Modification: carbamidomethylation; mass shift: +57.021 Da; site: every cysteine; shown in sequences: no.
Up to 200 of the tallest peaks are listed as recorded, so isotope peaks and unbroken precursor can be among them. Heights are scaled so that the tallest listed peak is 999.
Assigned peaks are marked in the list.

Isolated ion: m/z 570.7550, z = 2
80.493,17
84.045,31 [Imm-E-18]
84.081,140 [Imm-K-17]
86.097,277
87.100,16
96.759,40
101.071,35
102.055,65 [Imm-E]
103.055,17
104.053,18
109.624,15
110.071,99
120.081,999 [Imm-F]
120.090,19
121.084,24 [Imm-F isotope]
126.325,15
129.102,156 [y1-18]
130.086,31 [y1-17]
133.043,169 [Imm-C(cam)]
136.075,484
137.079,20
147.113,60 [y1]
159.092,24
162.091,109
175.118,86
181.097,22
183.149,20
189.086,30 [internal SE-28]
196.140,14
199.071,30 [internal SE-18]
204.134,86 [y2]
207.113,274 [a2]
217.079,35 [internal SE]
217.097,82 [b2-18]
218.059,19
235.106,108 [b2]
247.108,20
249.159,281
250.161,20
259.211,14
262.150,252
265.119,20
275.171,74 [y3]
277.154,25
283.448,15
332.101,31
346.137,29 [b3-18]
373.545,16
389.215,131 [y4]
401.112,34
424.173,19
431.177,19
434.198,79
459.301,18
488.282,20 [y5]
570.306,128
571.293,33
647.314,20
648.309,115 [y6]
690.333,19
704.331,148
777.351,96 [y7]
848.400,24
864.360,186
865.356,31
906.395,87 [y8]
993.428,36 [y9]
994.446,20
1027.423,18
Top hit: FSEECVNAGK
P(correct): 99%
Error: +3.3 ppm
Matched intensity: 50%
Bond coverage: 9 of 9
Observed mass: 1139.495 Da
Order not fixed by the main ion series: none

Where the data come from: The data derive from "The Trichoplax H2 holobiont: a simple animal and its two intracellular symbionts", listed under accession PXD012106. Organism: Trichoplax sp. H2. Conditions of this sample: material: whole animals. Protein cleavage by trypsin. Fragmentation by HCD; spectra measured on Q Exactive.